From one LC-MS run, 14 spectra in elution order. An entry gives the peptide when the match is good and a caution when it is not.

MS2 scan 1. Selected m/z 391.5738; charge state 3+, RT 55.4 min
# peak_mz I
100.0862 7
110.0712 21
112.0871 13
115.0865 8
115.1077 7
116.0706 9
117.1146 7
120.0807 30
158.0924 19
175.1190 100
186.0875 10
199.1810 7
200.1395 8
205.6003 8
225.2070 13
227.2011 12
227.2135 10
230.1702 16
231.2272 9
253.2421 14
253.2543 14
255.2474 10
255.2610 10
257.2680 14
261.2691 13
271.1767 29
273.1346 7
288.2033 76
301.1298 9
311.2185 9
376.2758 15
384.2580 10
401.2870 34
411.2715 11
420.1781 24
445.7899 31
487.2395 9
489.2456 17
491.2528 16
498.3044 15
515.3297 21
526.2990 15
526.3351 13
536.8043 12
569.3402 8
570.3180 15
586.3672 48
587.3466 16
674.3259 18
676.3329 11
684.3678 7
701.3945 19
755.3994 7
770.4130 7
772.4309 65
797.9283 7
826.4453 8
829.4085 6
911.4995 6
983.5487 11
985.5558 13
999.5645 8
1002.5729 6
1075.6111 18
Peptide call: unidentified

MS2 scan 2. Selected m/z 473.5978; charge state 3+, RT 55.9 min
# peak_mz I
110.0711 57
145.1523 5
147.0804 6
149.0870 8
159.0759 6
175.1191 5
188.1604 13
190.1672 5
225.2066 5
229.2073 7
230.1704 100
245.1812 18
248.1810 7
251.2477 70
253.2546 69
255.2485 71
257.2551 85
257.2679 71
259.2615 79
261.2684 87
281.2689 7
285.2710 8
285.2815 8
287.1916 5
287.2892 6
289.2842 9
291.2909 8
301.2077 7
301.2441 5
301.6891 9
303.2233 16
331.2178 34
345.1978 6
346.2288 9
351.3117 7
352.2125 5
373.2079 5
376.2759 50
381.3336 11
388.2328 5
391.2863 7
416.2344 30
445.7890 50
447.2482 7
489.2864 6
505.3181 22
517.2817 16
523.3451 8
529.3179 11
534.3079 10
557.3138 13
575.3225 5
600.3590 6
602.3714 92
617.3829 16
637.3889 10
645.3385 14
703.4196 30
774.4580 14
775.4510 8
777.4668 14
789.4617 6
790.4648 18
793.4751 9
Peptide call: (+229.16)-ADTQHNFK(+229.16) [very likely, 95%]
Ions assigned: 376.2759 y1+; 523.3451 y2+; 637.3889 y3+; 301.2077 b1+; 416.2344 b2+; 517.2817 b3+; 645.3385 b4+; 489.2864 a3+; 110.0711 imm(H); 230.1704 cleaved tag

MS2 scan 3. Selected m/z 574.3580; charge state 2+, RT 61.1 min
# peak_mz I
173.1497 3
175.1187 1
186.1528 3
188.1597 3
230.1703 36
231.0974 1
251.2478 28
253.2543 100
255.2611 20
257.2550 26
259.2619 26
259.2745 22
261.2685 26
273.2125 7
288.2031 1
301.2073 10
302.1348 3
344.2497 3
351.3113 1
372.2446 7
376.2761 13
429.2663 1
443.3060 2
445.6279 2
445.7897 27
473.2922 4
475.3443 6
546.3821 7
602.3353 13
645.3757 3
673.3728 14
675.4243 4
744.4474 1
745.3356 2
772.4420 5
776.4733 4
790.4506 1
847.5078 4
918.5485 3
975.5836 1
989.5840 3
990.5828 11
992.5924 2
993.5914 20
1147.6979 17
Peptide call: (+229.16)-AATEAVK(+229.16) [very likely, 95%]
Ions assigned: 376.2761 y1+; 475.3443 y2+; 546.3821 y3+; 675.4243 y4+; 776.4733 y5+; 847.5078 y6+; 301.2073 b1+; 372.2446 b2+; 473.2922 b3+; 602.3353 b4+; 673.3728 b5+; 772.4420 b6+; 273.2125 a1+; 344.2497 a2+; 645.3757 a5+; 744.4474 a6+; 302.1348 int ATE; 230.1703 cleaved tag

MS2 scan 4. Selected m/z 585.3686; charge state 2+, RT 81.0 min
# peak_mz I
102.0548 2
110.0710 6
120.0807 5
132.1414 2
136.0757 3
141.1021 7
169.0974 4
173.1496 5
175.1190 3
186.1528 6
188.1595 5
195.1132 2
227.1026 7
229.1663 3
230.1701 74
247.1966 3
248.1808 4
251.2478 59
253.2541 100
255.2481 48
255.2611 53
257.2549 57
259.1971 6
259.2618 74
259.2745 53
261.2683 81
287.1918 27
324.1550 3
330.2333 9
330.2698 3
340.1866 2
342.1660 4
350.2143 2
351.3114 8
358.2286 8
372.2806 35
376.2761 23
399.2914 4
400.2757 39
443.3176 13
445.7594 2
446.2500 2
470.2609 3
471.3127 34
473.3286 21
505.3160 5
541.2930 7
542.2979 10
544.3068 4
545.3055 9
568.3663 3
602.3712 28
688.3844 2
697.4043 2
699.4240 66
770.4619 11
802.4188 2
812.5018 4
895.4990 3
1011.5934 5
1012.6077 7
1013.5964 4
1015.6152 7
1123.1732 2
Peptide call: (+229.16)-GIAPPEK(+229.16) [very likely, 85%]
Ions assigned: 376.2761 y1+; 505.3160 y2+; 602.3712 y3+; 699.4240 y4+; 350.2143 y4++; 770.4619 y5+; 287.1918 b1+; 400.2757 b2+; 471.3127 b3+; 568.3663 b4+; 259.1971 a1+; 372.2806 a2+; 443.3176 a3+; 324.1550 int PPE; 102.0548 imm(E); 230.1701 cleaved tag

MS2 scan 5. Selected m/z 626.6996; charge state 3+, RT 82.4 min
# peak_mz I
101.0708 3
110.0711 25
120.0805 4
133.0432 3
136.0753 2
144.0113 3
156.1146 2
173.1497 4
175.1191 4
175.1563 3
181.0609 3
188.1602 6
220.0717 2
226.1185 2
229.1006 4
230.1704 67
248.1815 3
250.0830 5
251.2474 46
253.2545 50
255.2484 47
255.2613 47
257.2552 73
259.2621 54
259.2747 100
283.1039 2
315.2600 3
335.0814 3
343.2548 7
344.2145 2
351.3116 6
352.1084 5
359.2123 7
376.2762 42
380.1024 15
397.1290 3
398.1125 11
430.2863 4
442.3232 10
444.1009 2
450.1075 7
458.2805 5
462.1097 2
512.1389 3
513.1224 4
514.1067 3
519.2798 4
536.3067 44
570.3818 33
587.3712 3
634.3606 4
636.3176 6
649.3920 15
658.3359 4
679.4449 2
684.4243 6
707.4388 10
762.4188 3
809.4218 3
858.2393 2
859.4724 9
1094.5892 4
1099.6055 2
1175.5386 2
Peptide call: (+229.16)-LVQHAQIPQEEK(+229.16) [likely, 80%]
Ions assigned: 376.2762 y1+; 634.3606 y3+; 762.4188 y4+; 859.4724 y5+; 343.2548 b1+; 442.3232 b2+; 570.3818 b3+; 707.4388 b4+; 315.2600 a1+; 679.4449 a4+; 101.0708 imm(Q); 110.0711 imm(H); 230.1704 cleaved tag

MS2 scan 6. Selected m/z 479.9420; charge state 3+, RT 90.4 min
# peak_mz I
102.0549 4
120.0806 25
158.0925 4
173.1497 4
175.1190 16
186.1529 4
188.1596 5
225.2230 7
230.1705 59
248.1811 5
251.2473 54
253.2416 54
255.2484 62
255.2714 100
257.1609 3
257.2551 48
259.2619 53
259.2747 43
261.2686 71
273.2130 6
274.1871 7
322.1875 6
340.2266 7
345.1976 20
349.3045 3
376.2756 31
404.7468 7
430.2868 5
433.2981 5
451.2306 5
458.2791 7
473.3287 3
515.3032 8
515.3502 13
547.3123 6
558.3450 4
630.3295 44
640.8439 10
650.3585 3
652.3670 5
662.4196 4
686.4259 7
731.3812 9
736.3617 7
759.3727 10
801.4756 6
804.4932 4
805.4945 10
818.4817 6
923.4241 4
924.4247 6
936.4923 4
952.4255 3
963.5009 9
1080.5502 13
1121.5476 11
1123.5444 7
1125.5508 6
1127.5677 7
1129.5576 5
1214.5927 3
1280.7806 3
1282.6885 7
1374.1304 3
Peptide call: (+229.16)-DIGDEFRK(+229.16) [very likely, 90%]
Ions assigned: 376.2756 y1+; 340.2266 y3++; 404.7468 y4++; 547.3123 y7++; 345.1976 b1+; 458.2791 b2+; 515.3032 b3+; 630.3295 b4+; 759.3727 b5+; 515.3502 y2-NH3+; 662.4196 y3-NH3+; 963.5009 y6-NH3+; 430.2868 a2+; 731.3812 a5+; 102.0549 imm(E); 120.0806 imm(F); 230.1705 cleaved tag

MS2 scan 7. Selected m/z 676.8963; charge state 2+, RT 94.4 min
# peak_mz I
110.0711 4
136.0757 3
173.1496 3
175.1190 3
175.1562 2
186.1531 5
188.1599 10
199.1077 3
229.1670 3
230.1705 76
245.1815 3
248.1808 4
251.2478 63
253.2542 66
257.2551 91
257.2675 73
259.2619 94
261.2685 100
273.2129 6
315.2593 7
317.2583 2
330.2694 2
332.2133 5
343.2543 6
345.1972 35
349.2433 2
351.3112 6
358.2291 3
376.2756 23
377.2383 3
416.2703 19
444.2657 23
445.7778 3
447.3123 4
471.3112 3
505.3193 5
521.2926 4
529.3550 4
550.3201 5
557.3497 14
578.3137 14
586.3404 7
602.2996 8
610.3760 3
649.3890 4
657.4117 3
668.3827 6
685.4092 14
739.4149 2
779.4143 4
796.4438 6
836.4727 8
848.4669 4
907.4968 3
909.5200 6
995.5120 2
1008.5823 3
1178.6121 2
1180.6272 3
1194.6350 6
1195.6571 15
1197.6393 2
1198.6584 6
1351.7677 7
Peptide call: (+229.16)-DVIQYEK(+229.16) [very likely, 90%]
Ions assigned: 376.2756 y1+; 505.3193 y2+; 668.3827 y3+; 796.4438 y4+; 909.5200 y5+; 345.1972 b1+; 444.2657 b2+; 557.3497 b3+; 685.4092 b4+; 848.4669 b5+; 779.4143 y4-NH3+; 416.2703 a2+; 529.3550 a3+; 657.4117 a4+; 136.0757 imm(Y); 230.1705 cleaved tag

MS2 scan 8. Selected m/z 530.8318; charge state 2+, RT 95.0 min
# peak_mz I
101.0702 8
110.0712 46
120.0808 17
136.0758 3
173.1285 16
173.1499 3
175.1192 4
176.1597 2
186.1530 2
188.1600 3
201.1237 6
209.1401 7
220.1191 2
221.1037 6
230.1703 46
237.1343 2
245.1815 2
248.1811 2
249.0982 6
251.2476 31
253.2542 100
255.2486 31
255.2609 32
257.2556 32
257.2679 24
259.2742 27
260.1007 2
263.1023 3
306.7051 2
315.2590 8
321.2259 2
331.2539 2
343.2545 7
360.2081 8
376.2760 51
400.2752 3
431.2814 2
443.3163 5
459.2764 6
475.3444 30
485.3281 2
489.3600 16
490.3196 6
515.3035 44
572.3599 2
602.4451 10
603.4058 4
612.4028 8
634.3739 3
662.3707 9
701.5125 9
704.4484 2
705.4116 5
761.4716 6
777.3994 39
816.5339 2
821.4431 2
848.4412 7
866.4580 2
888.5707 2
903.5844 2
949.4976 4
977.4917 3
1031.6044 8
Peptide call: no confident match
Part of the spectrum fits: (+229.16)-IGDFDAQHVK(+229.16) [z=3] - 376.2760 y1+; 400.2752 b2+; 475.3444 y2+; 515.3035 b3+; 612.4028 y3+; 662.3707 b4+; 777.3994 b5+; 848.4412 b6+

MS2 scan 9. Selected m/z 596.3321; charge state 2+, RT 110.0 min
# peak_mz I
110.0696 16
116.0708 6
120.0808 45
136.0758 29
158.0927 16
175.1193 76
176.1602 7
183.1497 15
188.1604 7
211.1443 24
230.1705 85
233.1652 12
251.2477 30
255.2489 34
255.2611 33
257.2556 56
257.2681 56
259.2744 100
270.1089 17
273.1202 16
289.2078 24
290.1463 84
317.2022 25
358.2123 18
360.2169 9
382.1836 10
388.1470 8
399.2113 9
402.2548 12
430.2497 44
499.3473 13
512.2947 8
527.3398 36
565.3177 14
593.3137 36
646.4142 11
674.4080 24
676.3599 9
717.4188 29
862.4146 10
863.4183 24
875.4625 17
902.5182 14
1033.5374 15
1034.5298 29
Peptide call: (+229.16)-SPLFIDDR [likely, 80%]
Ions assigned: 175.1193 y1+; 290.1463 y2+; 875.4625 y7+; 317.2022 b1+; 527.3398 b3+; 674.4080 b4+; 902.5182 b6+; 158.0927 y1-NH3+; 273.1202 y2-NH3+; 388.1470 y3-NH3+; 289.2078 a1+; 499.3473 a3+; 646.4142 a4+; 358.2123 int PLF; 120.0808 imm(F); 230.1705 cleaved tag

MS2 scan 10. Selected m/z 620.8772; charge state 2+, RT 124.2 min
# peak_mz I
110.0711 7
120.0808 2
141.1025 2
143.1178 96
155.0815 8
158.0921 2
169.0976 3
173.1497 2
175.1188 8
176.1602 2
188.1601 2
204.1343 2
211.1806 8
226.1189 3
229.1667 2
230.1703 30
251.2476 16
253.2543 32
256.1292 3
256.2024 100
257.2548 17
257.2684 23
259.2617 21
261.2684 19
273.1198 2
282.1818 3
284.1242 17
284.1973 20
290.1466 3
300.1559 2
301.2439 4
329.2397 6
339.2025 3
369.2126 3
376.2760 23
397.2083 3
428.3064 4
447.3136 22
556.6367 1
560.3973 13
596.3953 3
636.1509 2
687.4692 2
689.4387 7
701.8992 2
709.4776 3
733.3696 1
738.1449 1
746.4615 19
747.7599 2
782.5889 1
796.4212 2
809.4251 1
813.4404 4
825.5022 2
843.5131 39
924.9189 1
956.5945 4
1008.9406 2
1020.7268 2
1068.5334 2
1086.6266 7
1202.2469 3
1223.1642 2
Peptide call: (+229.16)-VVPALLEDR [likely, 80%]
Ions assigned: 175.1188 y1+; 290.1466 y2+; 813.4404 y7+; 329.2397 b1+; 428.3064 b2+; 596.3953 b4+; 709.4776 b5+; 158.0921 y1-NH3+; 273.1198 y2-NH3+; 796.4212 y7-NH3+; 301.2439 a1+; 230.1703 cleaved tag

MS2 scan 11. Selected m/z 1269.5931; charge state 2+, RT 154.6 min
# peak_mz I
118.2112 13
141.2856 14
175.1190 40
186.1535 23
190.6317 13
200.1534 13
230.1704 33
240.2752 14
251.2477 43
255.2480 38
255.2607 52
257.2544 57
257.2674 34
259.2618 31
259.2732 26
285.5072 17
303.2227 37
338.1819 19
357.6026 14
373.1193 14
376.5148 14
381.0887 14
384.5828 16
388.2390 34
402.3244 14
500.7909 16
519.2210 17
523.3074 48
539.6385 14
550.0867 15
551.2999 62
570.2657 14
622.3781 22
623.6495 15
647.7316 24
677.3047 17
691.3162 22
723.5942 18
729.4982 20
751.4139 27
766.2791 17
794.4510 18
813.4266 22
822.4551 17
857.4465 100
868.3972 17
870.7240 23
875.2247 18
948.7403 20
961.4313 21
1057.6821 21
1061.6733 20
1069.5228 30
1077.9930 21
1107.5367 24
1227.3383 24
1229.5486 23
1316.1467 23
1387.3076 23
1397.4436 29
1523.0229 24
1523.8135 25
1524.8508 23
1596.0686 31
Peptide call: (+229.16)-TGYVTAWGEDC(+57.02)PDIGTFTYR [very likely, 85%]
Ions assigned: 175.1190 y1+; 338.1819 y2+; 857.4465 y7+; 1069.5228 y9+; 1229.5486 y10+; 388.2390 b2+; 551.2999 b3+; 751.4139 b5+; 822.4551 b6+; 303.2227 a1+; 523.3074 a3+; 230.1704 cleaved tag

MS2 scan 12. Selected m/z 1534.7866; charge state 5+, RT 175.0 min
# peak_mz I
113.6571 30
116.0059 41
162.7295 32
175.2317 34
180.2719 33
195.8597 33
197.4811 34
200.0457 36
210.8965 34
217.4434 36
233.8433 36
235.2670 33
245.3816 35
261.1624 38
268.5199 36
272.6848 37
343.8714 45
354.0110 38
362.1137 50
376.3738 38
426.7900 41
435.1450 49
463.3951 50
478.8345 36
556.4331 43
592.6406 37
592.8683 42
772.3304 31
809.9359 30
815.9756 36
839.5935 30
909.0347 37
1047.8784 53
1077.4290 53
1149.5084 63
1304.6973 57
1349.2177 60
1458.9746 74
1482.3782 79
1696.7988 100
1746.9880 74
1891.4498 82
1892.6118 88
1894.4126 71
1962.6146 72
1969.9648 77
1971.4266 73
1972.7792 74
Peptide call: unknown

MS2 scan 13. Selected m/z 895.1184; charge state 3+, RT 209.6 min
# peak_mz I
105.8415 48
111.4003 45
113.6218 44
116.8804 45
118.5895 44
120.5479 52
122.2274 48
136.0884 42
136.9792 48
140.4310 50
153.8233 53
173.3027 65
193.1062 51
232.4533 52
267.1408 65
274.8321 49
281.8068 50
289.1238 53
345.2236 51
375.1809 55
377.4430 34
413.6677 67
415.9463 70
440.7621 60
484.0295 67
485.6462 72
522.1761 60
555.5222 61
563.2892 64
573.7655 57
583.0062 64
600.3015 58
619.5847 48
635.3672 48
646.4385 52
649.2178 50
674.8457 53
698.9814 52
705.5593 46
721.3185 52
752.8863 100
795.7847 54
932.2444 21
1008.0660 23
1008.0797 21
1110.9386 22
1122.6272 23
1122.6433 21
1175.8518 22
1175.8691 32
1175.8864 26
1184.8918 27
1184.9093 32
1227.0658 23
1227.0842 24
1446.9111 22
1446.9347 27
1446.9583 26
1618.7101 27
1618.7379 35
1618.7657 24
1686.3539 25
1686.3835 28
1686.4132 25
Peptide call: unassigned

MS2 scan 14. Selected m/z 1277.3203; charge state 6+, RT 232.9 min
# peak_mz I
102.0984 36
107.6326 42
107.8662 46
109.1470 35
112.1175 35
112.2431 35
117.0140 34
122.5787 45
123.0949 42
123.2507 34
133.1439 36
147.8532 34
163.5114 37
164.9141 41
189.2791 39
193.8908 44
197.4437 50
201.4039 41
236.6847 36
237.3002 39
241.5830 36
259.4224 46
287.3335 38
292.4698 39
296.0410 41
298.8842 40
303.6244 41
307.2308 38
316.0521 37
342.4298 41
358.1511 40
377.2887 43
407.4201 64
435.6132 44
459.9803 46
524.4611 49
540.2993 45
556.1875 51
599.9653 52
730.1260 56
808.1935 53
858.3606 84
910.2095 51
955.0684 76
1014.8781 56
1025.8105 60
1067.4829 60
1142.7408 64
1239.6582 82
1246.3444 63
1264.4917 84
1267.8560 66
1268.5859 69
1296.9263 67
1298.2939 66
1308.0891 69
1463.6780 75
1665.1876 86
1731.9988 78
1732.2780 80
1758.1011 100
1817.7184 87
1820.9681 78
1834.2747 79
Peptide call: not identified

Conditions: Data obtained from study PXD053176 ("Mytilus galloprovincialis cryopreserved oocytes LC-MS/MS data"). The origin of the sample is Mytilus galloprovincialis. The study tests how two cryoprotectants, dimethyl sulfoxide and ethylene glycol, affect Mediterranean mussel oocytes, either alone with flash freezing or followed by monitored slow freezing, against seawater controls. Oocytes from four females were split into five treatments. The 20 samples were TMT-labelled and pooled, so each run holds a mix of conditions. Digest: trypsin. Mass spectrometer: LTQ Orbitrap Elite.